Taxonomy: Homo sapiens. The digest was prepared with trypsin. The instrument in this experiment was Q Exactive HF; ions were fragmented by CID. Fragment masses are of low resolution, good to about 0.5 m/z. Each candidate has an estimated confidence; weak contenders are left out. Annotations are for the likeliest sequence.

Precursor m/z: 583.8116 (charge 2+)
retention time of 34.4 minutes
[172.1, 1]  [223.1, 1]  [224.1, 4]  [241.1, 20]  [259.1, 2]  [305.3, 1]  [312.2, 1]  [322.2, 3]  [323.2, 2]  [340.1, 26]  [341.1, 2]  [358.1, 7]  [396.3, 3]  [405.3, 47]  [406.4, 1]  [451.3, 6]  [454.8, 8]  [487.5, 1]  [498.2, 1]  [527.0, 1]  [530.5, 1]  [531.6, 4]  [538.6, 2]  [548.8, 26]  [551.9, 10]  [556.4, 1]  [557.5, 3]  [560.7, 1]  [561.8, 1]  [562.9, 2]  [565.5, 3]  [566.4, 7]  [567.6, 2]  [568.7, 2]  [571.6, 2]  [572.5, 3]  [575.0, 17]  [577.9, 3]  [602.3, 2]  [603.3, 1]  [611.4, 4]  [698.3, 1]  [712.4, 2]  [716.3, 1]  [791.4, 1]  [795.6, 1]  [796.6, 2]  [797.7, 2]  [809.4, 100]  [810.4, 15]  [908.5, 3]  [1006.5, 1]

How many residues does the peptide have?
Number of residues: 8.

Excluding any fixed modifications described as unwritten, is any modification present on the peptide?
Yes - carbamidomethylation on C7 and a TMTpro tag on K8.

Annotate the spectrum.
{"451.3": "y1 +K[TMTpro]", "611.4": "y2 +C[Carbamidomethyl]", "809.4": "y4 +PT", "405.3": "y4++", "908.5": "y5 +V", "454.8": "y5++", "259.1": "b3 +NGS", "358.1": "b4 +V", "716.3": "b7 +PTC[Carbamidomethyl]", "396.3": "y4-H2O++", "241.1": "b3-H2O", "340.1": "b4-H2O", "575.0": "p-H2O++", "810.4": "y4 isotope"}

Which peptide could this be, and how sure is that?
NGSVPTC[Carbamidomethyl]K[TMTpro]
Confidence in the match: 99%

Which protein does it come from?
Unconventional myosin-Ib (MYO1B, O43795), residues 1117 to 1124.

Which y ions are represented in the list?
y1, y2, y4 and y5.